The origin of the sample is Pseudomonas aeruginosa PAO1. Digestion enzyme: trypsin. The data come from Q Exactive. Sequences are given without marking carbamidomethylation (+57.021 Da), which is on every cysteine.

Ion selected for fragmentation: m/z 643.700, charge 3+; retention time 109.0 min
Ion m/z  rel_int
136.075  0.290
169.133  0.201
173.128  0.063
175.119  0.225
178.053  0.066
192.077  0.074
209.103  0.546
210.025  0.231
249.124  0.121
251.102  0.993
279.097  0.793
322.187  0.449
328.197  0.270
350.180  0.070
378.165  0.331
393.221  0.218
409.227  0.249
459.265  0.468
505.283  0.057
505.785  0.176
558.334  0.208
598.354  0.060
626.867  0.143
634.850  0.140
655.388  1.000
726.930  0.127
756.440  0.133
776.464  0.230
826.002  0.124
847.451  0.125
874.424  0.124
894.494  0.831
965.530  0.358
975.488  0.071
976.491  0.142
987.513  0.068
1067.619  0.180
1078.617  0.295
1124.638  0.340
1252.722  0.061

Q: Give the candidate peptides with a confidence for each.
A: DYVVSIKGPLTTPVGGGIR (confident)

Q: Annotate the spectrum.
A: 136.075 (Imm-Y) | 175.119 (y1) | 251.102 (a2) | 279.097 (b2) | 328.197 (y7++) | 378.165 (b3) | 459.265 (y5) | 558.334 (y6) | 626.867 (y13++) | 655.388 (y7) | 726.930 (y15++) | 756.440 (y8) | 776.464 (y16++) | 826.002 (y17++) | 1067.619 (y11) | 1124.638 (y12) | 1252.722 (y13)

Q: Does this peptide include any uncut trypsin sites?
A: Number missed: 1, directly after K7.

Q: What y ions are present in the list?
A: y1, y5, y6, y7, y8, y11, y12, y13, y15, y16 and y17.

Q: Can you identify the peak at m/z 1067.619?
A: The peak at m/z 1067.619 is assigned to y11, which represents the last 11 residues (PLTTPVGGGIR), charge 1+.

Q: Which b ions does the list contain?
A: b2 and b3.